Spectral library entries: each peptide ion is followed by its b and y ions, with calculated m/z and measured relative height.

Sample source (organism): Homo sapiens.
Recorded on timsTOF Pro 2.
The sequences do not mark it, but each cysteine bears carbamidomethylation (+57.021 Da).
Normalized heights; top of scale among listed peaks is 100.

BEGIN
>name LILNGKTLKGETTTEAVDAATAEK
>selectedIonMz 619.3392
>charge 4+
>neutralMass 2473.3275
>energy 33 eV
#mz,RA,label
276.155,27.05,y2
347.193,21.46,y3
448.240,31.32,y4
519.277,57.08,y5
590.314,100.00,y6
634.882,31.32,b12 2+
685.406,39.48,b13 2+
705.341,84.57,y7
740.466,21.03,b7
747.352,18.03,y15 2+
800.451,78.56,b15 2+
804.410,10.30,y8
853.551,3.86,b8
875.447,28.76,y9
1167.710,22.31,b11
1268.757,31.32,b12
END

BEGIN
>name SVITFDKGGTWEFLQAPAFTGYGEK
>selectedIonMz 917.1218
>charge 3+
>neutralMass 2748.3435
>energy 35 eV
#mz,RA,label
300.192,11.83,b3
333.177,1.11,y3
401.239,12.57,b4
485.237,28.61,y9 2+
496.240,7.28,y4
520.756,27.73,y10 2+
548.308,5.18,b5
553.262,5.80,y5
584.785,20.96,y11 2+
596.803,5.92,b11 2+
641.327,8.51,y12 2+
654.309,12.21,y6
661.325,24.17,b12 2+
663.335,10.11,b6
714.862,9.00,y13 2+
734.859,17.50,b13 2+
779.383,9.50,y14 2+
791.401,14.18,b14 2+
791.430,20.47,b7
801.378,9.62,y7
848.451,8.39,b8
855.430,11.10,b15 2+
872.415,14.79,y8
872.422,7.40,y15 2+
890.949,21.46,b16 2+
905.473,1.11,b9
951.457,2.59,y17 2+
969.468,100.00,y9
1006.520,18.49,b10
1040.505,30.59,y10
1101.529,6.66,y20 2+
1127.563,6.29,b21 2+
1168.563,22.94,y11
1175.063,2.47,y21 2+
1192.600,3.08,b11
1209.094,10.11,b22 2+
1225.587,5.30,y22 2+
1281.647,5.80,y12
1282.129,4.93,y23 2+
1302.126,2.22,b24 2+
1321.642,10.85,b12
1428.716,2.47,y13
1468.711,1.11,b13
1581.795,5.55,b14
END

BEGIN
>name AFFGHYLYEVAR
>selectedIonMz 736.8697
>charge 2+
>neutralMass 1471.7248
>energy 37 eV
#mz,RA,label
246.156,11.64,y2
366.181,46.56,b3
423.203,49.73,b4
474.267,31.74,y4
560.262,59.28,b5
637.330,44.97,y5
723.325,47.61,b6
750.414,48.14,y6
836.409,30.15,b7
913.478,100.00,y7
999.472,10.05,b8
1050.537,33.86,y8
1107.558,34.40,y9
1128.515,29.10,b9
1227.583,16.41,b10
1254.627,44.43,y10
END

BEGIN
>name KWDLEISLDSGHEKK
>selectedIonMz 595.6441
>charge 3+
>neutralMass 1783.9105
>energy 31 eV
#mz,RA,label
271.158,10.33,y4 2+
275.208,5.08,y2
299.669,17.05,y5 2+
315.182,14.43,b2
343.185,20.17,y6 2+
400.698,14.43,y7 2+
404.250,14.59,y3
430.208,41.97,b3
436.729,11.15,b7 2+
457.241,18.03,y8 2+
500.757,20.17,y9 2+
541.309,20.50,y4
543.293,25.90,b4
557.299,13.94,y10 2+
594.301,14.92,b10 2+
598.331,40.50,y5
621.820,11.97,y11 2+
672.335,89.84,b5
678.362,8.85,y12 2+
685.363,68.36,y6
691.341,10.49,b12 2+
735.875,14.92,y13 2+
755.862,10.66,b13 2+
785.419,19.35,b6
800.390,100.00,y7
819.910,17.70,b14 2+
828.915,20.65,y14 2+
872.451,24.10,b7
913.474,36.23,y8
985.535,11.97,b8
1000.506,53.27,y9
1100.562,9.01,b9
1113.590,20.00,y10
1242.632,17.38,y11
1244.616,5.90,b11
1355.717,9.01,y12
END

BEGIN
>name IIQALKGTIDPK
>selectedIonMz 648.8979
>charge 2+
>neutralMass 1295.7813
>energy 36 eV
#mz,RA,label
227.175,20.21,b2
244.166,100.00,y2
355.234,35.64,b3
359.193,41.48,y3
426.271,27.66,b4
472.277,32.98,y4
539.355,59.57,b5
573.324,28.74,y5
630.346,36.69,y6
667.450,28.74,b6
724.472,57.47,b7
758.441,67.04,y7
825.519,55.32,b8
871.525,25.54,y8
938.603,26.59,b9
942.562,46.80,y9
1053.630,71.29,b10
1070.620,45.21,y10
END

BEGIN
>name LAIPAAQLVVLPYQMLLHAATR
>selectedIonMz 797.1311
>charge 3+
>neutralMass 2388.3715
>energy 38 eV
#mz,RA,label
276.167,44.90,y2
298.213,22.22,b3
391.238,33.79,y7 2+
418.241,13.43,y4
456.758,100.00,y8 2+
466.302,20.37,b5
555.300,15.73,y5
602.319,45.83,y10 2+
665.398,47.68,b7
668.384,22.22,y6
756.921,50.93,y13 2+
781.468,18.98,y7
806.456,28.71,y14 2+
862.998,24.54,y15 2+
877.551,16.66,b9
912.508,15.73,y8
927.027,12.96,y16 2+
1046.590,23.61,y19 2+
1103.132,23.14,y20 2+
1203.630,20.84,y10
1300.683,14.82,y11
1413.767,9.72,y12
END

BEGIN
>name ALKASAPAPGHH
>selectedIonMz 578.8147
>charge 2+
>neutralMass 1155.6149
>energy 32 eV
#mz,RA,label
293.136,17.42,y2
313.223,24.39,b3
350.157,24.39,y3
384.261,43.90,b4
447.210,100.00,y4
471.293,28.22,b5
518.247,15.67,y5
542.330,11.15,b6
615.300,55.76,y6
686.337,28.56,y7
710.420,6.62,b8
773.369,26.83,y8
844.406,47.73,y9
972.501,23.00,y10
1001.553,7.67,b11
END

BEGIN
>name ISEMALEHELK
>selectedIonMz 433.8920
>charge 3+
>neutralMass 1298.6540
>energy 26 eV
#mz,RA,label
485.755,94.68,y8 2+
526.298,36.01,y4
593.792,90.67,y10 2+
655.341,79.98,y5
768.425,78.66,y6
839.462,100.00,y7
970.503,81.35,y8
END

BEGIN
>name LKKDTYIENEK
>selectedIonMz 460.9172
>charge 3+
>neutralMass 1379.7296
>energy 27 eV
#mz,RA,label
375.213,56.69,b6 2+
390.198,37.99,y3
431.755,20.67,b7 2+
485.308,43.99,b4
519.241,37.99,y4
570.283,42.68,y9 2+
586.356,54.69,b5
632.325,69.34,y5
634.330,63.33,y10 2+
749.419,100.00,b6
795.388,26.00,y6
862.503,52.69,b7
896.436,6.67,y7
1011.463,54.69,y8
1139.558,43.33,y9
END

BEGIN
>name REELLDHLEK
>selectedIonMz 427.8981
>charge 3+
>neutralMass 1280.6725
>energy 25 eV
#mz,RA,label
263.653,11.16,y4 2+
276.155,9.67,y2
286.151,19.64,b2
389.239,44.34,y3
415.194,100.00,b3
447.227,13.10,b7 2+
503.769,4.02,b8 2+
526.298,27.69,y4
528.278,64.89,b4
568.291,18.15,b9 2+
641.325,12.65,y5
641.362,13.99,b5
754.409,11.76,y6
756.389,62.94,b6
867.493,6.99,y7
893.448,5.51,b7
996.536,13.39,y8
END

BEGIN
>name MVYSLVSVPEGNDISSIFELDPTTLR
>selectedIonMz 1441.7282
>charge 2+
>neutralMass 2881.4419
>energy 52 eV
#mz,RA,label
389.251,45.00,y3
394.180,33.74,b3
481.212,71.88,b4
587.351,85.01,y5
594.296,85.01,b5
693.364,100.00,b6
702.378,52.49,y6
780.396,5.62,b7
815.462,46.24,y7
879.464,73.73,b8
944.505,42.50,y8
976.517,39.38,b9
1091.573,56.88,y9
1291.689,35.62,y11
1378.721,39.38,y12
1504.735,29.37,b14
END